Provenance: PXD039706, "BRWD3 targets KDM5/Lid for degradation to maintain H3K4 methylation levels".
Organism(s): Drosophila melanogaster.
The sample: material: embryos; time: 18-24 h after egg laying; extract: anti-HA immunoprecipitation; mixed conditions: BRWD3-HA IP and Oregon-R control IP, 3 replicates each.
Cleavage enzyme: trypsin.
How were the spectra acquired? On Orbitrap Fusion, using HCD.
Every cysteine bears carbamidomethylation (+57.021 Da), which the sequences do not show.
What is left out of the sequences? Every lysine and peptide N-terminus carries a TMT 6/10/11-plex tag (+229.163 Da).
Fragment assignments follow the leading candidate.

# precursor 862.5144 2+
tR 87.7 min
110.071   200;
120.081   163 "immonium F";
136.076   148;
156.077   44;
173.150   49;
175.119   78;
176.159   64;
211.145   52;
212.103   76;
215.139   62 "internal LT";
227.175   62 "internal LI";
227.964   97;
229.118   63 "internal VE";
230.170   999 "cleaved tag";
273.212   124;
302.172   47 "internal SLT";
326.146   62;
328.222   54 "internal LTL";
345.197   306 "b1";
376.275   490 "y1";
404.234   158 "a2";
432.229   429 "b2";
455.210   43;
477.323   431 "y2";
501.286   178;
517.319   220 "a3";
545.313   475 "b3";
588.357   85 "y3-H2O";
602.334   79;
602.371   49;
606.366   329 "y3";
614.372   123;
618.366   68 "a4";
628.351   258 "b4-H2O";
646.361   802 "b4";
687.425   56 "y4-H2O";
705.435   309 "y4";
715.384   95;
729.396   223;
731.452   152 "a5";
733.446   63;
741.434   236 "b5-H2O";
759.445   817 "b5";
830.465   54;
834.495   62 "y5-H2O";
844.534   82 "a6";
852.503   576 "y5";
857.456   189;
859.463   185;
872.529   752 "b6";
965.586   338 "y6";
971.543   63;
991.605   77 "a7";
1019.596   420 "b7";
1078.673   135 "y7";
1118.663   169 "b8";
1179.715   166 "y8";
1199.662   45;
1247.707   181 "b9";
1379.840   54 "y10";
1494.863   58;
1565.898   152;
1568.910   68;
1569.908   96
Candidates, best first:
#1 DSLTLIFVETK (confident, 99%)
Formula: C74[13C]8H136N14[15N]2O23
Precursor error: -1.8 ppm
Intensity explained: 79%
Bond coverage: 10 of 10
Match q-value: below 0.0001
Neutral mass: 1723.014 Da
Stretches of unproven order: none